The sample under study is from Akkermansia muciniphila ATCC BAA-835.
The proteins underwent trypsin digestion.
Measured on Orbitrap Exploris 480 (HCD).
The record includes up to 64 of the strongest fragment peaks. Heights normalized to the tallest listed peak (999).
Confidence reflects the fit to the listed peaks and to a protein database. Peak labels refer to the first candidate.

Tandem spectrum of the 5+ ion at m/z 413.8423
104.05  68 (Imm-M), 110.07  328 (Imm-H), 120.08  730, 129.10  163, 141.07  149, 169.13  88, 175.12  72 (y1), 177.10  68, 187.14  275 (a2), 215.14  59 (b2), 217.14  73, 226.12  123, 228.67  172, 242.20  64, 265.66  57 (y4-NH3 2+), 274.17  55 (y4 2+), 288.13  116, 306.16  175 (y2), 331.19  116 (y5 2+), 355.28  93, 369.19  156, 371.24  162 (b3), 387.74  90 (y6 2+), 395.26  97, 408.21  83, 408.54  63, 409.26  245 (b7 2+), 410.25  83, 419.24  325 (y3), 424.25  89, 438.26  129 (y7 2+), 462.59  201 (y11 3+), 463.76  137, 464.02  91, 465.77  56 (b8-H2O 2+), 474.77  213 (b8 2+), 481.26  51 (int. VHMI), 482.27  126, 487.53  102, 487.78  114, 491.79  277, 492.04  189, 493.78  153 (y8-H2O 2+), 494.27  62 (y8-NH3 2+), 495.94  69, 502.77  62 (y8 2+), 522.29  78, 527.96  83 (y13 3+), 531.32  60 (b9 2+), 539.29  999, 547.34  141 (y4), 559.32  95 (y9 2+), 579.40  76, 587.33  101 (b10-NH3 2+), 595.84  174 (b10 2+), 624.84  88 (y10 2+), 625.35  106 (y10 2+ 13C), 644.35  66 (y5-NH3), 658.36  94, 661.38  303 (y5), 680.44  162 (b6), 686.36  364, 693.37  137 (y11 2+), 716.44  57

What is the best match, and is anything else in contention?
TIRIPVHMIETINKLMR (secure, 99%)